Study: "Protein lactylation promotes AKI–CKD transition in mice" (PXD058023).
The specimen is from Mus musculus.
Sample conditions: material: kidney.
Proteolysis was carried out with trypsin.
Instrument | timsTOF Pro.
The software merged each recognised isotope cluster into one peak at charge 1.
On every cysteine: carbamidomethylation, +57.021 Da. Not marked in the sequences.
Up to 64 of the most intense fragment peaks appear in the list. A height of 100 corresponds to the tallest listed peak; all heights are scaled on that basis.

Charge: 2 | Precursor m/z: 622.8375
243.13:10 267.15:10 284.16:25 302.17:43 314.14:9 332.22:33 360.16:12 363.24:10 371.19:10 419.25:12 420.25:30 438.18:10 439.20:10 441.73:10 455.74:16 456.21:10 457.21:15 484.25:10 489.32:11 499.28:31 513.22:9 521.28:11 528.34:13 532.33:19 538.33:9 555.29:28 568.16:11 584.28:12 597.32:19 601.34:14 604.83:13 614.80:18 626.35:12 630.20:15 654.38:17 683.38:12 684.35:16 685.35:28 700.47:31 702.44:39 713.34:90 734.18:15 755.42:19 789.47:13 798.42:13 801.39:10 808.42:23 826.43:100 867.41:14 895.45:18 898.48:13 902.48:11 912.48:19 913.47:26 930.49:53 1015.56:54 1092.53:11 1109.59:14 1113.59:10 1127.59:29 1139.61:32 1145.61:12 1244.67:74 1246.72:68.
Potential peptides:
#1 ASAPESGLLSK[hydroxyisobutyryl]V | 0.90
Mods: hydroxyisobutyrylation on K11
Formula: C54H93N13O20
Precursor mass error: -4.4 ppm
Matched intensity: 47%
Cleavages seen: 7 of 11
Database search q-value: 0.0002
Protein: Isochorismatase domain-containing protein 1 (Isoc1, Q91V64)
Position in protein: 286-297
Taxon: Mus musculus
Observed mass: 1243.660 Da
Annotation: 314.14 -> internal PES | 332.22 -> y2 | 419.25 -> y3 | 456.21 -> b5 | 499.28 -> y9-H2O^2+ | 528.34 -> internal LLSK[hydroxyisobutyryl] | 532.33 -> y4 | 555.29 -> b11-H2O^2+ | 685.35 -> a8 | 702.44 -> y6 | 713.34 -> b8 | 789.47 -> y7 | 808.42 -> b9-H2O | 826.43 -> b9 | 895.45 -> b10-H2O | 913.47 -> b10 | 1015.56 -> y9 | 1109.59 -> b11-H2O | 1127.59 -> b11 | 1244.67 -> precursor